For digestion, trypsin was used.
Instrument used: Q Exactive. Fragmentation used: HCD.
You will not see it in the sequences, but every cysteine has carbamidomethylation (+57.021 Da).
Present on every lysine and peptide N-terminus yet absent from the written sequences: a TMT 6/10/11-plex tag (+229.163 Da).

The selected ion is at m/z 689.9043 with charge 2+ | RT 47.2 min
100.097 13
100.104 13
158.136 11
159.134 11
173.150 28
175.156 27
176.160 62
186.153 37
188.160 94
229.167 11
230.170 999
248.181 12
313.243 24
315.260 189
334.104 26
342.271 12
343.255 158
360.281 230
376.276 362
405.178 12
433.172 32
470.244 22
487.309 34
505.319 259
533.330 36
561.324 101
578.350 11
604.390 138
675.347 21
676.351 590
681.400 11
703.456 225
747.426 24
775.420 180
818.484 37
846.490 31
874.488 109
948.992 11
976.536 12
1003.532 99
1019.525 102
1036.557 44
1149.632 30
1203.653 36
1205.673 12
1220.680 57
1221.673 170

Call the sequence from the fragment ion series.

The uncharged mass of the precursor at m/z 689.9043 (2+) is 1377.794 Da.

Start at 19.018 (water plus a proton) and follow the y series from the C-terminus:
y1 376.276: +357.258 = K(+229.16)
y2 505.319: +129.043 = E
y3 604.390: +99.071 = V
y4 703.456: +99.066 = V
y5 818.484: +115.028 = D
y? 1036.557: +218.073 = a gap that fits A + M(+15.99), or M + S (order open)
From the last y ion up to MH+: 342.24 = L/I with the terminal +229.16

b series, N-terminal residue first, counted from a proton (1.007):
b1 343.255: +342.248 = L/I with the terminal +229.16
b? 561.324: +218.069 = a gap that fits A + M(+15.99), or M + S (order open)
b? 676.351: +115.027 = D
b? 775.420: +99.069 = V
b? 874.488: +99.068 = V
b? 1003.532: +129.044 = E
(MH+ - H2O) less the final b ion: 357.26 = K(+229.16)

Combined: L[gap 218.069]DVVEK. These steps give only the mass of each gap. L stands for leucine or isoleucine, which have the same mass.

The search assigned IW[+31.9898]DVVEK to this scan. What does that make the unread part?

W[+31.9898] accounts for the 218.069 gap (calc. 218.069).
Its calculated mass is 1377.791 Da, and the precursor gives 1377.794.

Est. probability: 90%
Matched peaks: 230.170 -> whole tag, 676.351 -> b3, 376.276 -> y1, 505.319 -> y2, 703.456 -> y4, 315.260 -> a1, 775.420 -> b4, 343.255 -> b1, 604.390 -> y3, 874.488 -> b5, 1019.525 -> y6-NH3, 561.324 -> b2, 1003.532 -> b6, 1036.557 -> y6, 818.484 -> y5, 533.330 -> a2, 487.309 -> y2-H2O, 433.172 -> int(W[+31.9898]DV), 846.490 -> a5, 334.104 -> int(W[+31.9898]D), 747.426 -> a4